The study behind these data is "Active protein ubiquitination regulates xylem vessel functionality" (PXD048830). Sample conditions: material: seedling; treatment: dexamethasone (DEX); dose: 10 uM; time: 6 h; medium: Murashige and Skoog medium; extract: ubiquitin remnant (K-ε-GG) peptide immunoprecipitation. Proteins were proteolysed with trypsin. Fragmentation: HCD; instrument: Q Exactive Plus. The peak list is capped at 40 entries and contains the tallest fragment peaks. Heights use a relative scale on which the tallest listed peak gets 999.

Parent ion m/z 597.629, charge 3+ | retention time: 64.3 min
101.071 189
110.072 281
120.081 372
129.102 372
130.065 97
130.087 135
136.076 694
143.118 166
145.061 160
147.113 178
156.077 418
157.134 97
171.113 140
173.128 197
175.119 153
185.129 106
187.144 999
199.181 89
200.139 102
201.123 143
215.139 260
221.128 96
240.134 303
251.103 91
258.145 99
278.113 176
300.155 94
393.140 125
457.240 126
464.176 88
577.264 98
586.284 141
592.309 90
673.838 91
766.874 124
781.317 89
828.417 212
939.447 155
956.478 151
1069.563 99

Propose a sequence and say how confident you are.
TLDDYNIQK[GG]ESTLH
Assignment confidence: 90%

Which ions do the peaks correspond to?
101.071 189 Imm-Q
110.072 281 Imm-H
120.081 372 none
129.102 372 none
130.065 97 none
130.087 135 none
136.076 694 Imm-Y
143.118 166 none
145.061 160 none
147.113 178 none
156.077 418 y1
157.134 97 none
171.113 140 none
173.128 197 none
175.119 153 none
185.129 106 none
187.144 999 a2
199.181 89 none
200.139 102 none
201.123 143 none
215.139 260 b2
221.128 96 none
240.134 303 none
251.103 91 none
258.145 99 none
278.113 176 int YN
300.155 94 none
393.140 125 int DYN
457.240 126 y4
464.176 88 none
577.264 98 none
586.284 141 y5
592.309 90 y9(2+)
673.838 91 y10(2+)
766.874 124 none
781.317 89 none
828.417 212 y6
939.447 155 y7-NH3
956.478 151 y7
1069.563 99 y8

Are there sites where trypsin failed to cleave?
None present.